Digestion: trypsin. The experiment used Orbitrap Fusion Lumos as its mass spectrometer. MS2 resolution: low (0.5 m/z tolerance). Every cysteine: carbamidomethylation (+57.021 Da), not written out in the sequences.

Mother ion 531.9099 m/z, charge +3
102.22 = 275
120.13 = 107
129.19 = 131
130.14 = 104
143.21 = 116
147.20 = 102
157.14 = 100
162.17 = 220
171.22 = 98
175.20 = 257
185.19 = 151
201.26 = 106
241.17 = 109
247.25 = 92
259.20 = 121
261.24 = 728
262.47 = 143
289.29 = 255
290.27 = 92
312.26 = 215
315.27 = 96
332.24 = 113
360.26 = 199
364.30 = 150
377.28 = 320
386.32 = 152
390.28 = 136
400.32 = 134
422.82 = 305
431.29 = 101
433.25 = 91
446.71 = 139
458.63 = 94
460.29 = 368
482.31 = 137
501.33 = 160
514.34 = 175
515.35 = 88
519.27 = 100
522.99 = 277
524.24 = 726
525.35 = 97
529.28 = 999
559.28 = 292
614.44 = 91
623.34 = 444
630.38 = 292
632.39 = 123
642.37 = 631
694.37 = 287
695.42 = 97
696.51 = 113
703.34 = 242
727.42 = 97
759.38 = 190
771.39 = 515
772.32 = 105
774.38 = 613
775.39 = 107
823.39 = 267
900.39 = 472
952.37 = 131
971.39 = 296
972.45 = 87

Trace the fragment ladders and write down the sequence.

The precursor at m/z 531.9099 with charge 3+ has a neutral mass of 1592.708 Da.

y fragments, read from the C-terminus, starting with one water and one proton (19.018):
y1 175.20: +156.18 = R
y3 377.28: +202.08 = a mass that would fit A + M, or D + S, or T + T
y4 524.24: +146.96 = possibly F, or M(+15.99)
y5 623.34: +99.10 = V
y6 694.37: +71.03 = A
y7 823.39: +129.02 = E
y8 952.37: +128.98 = E
Last y ion to MH+: 641.35 = an open gap

b series from the N-terminal end, starting value H+ (1.007):
b? 400.32: +399.31 = an open gap
b? 529.28: +128.96 = E
b? 642.37: +113.09 = L/I
b? 771.39: +129.02 = E
b? 900.39: +129.00 = E
b? 971.39: +71.00 = A

The steps fix [399.31]ELEEAV[146.96][202.08]R, where a mass stands for residues that they leave open. L is written for L/I.

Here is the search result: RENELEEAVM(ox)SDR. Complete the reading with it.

REN accounts for the 399.31 gap (calc. 399.187).
M(ox) accounts for the 146.96 gap (calc. 147.035).
SD accounts for the 202.08 gap (calc. 202.059).
Calculated mass 1592.710 Da; observed 1592.708 Da.

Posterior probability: 99%
Assignments: a1 129.19, y1-H2O 157.14, y1 175.20, y5^2+ 312.26, y3 377.28, b6^2+ 386.32, b3 400.32, a4 501.33, y4 524.24, y4 isotope 525.35, b4 529.28, y5 623.34, b5 642.37, y6 694.37, y6 isotope 695.42, b6 771.39, b6 isotope 772.32, y7 823.39, b7 900.39, y8 952.37, b8 971.39, b8 isotope 972.45